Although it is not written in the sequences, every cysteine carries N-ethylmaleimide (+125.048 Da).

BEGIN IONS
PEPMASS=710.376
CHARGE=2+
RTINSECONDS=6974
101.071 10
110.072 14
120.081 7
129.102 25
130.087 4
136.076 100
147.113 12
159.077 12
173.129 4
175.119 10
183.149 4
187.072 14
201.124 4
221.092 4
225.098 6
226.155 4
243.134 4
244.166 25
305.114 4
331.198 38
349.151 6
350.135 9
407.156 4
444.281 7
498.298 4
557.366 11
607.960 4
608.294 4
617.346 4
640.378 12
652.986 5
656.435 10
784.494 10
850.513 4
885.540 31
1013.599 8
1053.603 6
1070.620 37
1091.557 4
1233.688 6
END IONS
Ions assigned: 101.071: Imm-Q; 129.102: y1-H2O; 130.087: y1-NH3; 136.076: Imm-Y; 147.113: y1; 159.077: a2; 173.129: internal LS-CO; 187.072: b2; 201.124: internal LS; 221.092: internal YG; 226.155: y2-H2O; 244.166: y2; 331.198: y3; 349.151: internal YGQ; 350.135: b3; 407.156: b4; 444.281: y4; 498.298: y9-H2O^2; 557.366: y5; 617.346: y11^2; 656.435: y6; 784.494: y7; 885.540: y8; 1013.599: y9; 1053.603: y10-NH3; 1070.620: y10; 1233.688: y11
Possible sequences: {"DAYGQTQVLLSPK": "99%"}
PTMs: none
Chemical formula: C63H102N16O21
Species: Drosophila melanogaster
Residues the ladder does not order: D1-A2

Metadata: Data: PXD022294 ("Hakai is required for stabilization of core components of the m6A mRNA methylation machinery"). In terms of species, the sample is from Drosophila melanogaster. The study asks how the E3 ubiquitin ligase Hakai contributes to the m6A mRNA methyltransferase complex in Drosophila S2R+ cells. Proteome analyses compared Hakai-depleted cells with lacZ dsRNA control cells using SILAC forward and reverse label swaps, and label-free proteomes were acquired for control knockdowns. The sample: strain: S2R+; material: cells; genotype: control knockdown (lacZ dsRNA). Protein digestion was performed with trypsin. The spectra come from Q Exactive Plus, and fragmentation was by HCD.